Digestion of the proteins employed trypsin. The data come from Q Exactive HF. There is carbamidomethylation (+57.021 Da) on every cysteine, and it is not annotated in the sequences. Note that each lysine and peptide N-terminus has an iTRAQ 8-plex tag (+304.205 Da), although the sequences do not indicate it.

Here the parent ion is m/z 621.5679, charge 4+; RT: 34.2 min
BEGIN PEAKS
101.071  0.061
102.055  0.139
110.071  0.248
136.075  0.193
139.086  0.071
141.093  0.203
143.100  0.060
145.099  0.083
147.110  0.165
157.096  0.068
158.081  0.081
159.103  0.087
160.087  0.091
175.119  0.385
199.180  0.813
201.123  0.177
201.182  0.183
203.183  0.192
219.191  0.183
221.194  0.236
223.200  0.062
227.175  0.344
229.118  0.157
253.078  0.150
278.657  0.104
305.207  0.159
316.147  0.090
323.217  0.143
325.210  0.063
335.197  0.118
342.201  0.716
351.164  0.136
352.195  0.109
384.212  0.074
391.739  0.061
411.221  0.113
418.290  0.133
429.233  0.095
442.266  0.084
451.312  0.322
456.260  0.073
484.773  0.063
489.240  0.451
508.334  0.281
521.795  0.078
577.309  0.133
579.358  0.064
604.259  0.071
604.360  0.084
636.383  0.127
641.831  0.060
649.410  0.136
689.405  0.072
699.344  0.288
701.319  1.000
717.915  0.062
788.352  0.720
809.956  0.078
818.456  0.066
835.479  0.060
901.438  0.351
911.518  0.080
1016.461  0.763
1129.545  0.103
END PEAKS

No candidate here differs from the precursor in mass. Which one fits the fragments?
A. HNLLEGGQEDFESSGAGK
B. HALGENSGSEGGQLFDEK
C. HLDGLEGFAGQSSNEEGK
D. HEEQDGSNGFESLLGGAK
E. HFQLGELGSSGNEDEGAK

It's A: HNLLEGGQEDFESSGAGK.

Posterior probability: 99%
Matched peaks: imm. Q 101.071, imm. E 102.055, imm. H 110.071, b(2)(2+) 278.657, cleaved tag 305.207, b(3)(2+) 335.197, b(4)(2+) 391.739, b(1) 442.266, y(1) 451.312, b(5)(2+) 456.260, b(6)(2+) 484.773, y(2) 508.334, b(8)(2+) 577.309, y(4) 636.383, b(9)(2+) 641.831, b(10)(2+) 699.344, b(5) 911.518